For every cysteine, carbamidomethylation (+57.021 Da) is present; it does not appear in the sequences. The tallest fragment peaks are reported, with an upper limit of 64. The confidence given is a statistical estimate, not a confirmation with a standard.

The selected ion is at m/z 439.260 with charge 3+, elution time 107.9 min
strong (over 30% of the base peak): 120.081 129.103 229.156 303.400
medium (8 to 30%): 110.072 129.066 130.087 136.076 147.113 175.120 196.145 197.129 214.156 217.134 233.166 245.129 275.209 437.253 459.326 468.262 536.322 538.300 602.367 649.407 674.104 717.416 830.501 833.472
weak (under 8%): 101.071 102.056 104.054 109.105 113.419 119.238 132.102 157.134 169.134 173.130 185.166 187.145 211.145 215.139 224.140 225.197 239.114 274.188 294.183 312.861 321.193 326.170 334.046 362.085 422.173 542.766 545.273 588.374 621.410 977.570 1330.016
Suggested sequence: QIPFLEEAIKK
How sure: 0.99
Formula: C62H102N14O17; Calculated monoisotopic mass: 1314.7547 Da; Explained intensity: 38%; Cleavages seen: 7 of 10; Protein's organism: Drosophila melanogaster; Observed mass: 1314.758 Da; Peptide ends: one end was not made by the enzyme
Assigned peaks:
- a(1), 101.07
- Imm-E, 102.06
- Imm-F, 120.08
- y(1)-H2O, 129.10
- y(1)-NH3, 130.09
- y(1), 147.11
- a(2), 214.16
- b(2)-H2O, 224.14
- y(2), 275.21
- b(3)-H2O, 321.19
- y(4), 459.33
- b(4)-H2O, 468.26
- y(5), 588.37
- y(6), 717.42
- y(7), 830.50
- y(8), 977.57

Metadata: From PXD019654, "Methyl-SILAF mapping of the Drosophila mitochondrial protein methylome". Origin (species): Drosophila melanogaster. The proteins underwent trypsin digestion. Fragmented by HCD.